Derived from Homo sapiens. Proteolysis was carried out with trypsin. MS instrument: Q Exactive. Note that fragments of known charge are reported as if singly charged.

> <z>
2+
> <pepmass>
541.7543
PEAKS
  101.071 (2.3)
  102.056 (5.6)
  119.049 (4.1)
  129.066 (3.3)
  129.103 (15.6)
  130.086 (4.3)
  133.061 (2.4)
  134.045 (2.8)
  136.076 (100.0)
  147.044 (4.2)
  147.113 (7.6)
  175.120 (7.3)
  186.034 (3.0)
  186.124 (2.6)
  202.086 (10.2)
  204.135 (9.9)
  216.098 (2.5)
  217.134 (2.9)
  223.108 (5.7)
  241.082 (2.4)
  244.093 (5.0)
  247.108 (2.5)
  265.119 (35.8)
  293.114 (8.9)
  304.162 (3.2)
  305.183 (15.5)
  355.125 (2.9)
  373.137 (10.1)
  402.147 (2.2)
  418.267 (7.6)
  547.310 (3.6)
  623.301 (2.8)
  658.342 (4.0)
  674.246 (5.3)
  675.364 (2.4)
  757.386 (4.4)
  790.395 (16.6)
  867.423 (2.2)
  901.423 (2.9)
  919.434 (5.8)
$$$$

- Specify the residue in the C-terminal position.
  Lysine, symbol K.

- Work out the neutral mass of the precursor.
  The expression (m/z − 1.00728) × 2 evaluates to 1081.494 Da.

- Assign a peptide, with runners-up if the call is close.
  - YEDQELTGK | very strong

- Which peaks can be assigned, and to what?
  Y immonium 136.076
a2 265.119
y7 790.395
y1-H2O 129.103
y3 305.183
internal EDQ 373.137
y2 204.135
b2 293.114
y4 418.267
y1 147.113
y8 919.434
E immonium 102.056
internal DQ 244.093
y1-NH3 130.086
y6-NH3 658.342
y5 547.310
internal EDQ-H2O 355.125
y8-H2O 901.423
y2-H2O 186.124
internal DQ-CO 216.098
y6 675.364
Q immonium 101.071

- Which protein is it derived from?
  Tyrosine-protein kinase BAZ1B (BAZ1B, Q9UIG0), residues 580 to 588.

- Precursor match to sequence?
  Error in ppm: +1.2 (calculated m/z 541.7537).

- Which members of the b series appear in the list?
  b2.

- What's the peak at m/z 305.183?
  The ion observed at m/z 305.183 is y3. It represents the last 3 residues (TGK), charge 1+.